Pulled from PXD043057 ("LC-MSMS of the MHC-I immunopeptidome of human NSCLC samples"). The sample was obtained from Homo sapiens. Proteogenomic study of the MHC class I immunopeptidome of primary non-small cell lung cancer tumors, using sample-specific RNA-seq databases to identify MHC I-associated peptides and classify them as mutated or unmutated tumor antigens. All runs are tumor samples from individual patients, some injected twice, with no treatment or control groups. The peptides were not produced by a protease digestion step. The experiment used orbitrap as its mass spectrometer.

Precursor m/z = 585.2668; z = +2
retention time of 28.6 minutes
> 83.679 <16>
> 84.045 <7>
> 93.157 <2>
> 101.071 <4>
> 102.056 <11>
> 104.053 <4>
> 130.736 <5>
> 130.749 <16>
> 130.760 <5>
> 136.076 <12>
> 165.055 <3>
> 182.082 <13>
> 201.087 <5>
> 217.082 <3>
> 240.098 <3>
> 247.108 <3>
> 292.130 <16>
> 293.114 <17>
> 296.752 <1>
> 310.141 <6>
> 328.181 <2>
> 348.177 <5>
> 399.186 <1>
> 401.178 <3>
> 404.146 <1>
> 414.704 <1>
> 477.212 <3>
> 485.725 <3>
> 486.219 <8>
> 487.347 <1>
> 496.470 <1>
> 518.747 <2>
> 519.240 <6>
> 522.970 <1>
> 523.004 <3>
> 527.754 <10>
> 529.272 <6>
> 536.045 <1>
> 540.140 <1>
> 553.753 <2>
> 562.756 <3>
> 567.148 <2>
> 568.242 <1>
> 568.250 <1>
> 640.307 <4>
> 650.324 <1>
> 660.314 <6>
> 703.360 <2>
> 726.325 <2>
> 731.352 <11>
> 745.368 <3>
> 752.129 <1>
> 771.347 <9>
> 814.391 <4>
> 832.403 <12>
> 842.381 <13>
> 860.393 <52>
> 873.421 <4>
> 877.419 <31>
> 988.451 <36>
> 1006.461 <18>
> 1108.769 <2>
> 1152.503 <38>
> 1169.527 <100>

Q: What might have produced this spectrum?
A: DERKMAEQY
Confidence: 99%

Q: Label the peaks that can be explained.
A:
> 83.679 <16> ?
> 84.045 <7> imm(E-H2O)
> 93.157 <2> ?
> 101.071 <4> imm(Q)
> 102.056 <11> imm(E)
> 104.053 <4> imm(M)
> 130.736 <5> ?
> 130.749 <16> ?
> 130.760 <5> ?
> 136.076 <12> imm(Y)
> 165.055 <3> ?
> 182.082 <13> y1
> 201.087 <5> ?
> 217.082 <3> a2
> 240.098 <3> ?
> 247.108 <3> ?
> 292.130 <16> y2-H2O
> 293.114 <17> y2-NH3
> 296.752 <1> ?
> 310.141 <6> y2
> 328.181 <2> ?
> 348.177 <5> ?
> 399.186 <1> ?
> 401.178 <3> b3
> 404.146 <1> ?
> 414.704 <1> ?
> 477.212 <3> ?
> 485.725 <3> b8-H2O(2+)
> 486.219 <8> b8-NH3(2+)
> 487.347 <1> ?
> 496.470 <1> ?
> 518.747 <2> y8-H2O(2+)
> 519.240 <6> y8-NH3(2+)
> 522.970 <1> ?
> 523.004 <3> ?
> 527.754 <10> y8(2+)
> 529.272 <6> b4
> 536.045 <1> ?
> 540.140 <1> ?
> 553.753 <2> ?
> 562.756 <3> ?
> 567.148 <2> ?
> 568.242 <1> ?
> 568.250 <1> ?
> 640.307 <4> ?
> 650.324 <1> ?
> 660.314 <6> b5
> 703.360 <2> a6
> 726.325 <2> ?
> 731.352 <11> b6
> 745.368 <3> ?
> 752.129 <1> ?
> 771.347 <9> ?
> 814.391 <4> ?
> 832.403 <12> a7
> 842.381 <13> b7-H2O
> 860.393 <52> b7
> 873.421 <4> ?
> 877.419 <31> ?
> 988.451 <36> b8
> 1006.461 <18> ?
> 1108.769 <2> ?
> 1152.503 <38> ?
> 1169.527 <100> precursor

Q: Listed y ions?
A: y1, y2 and y8.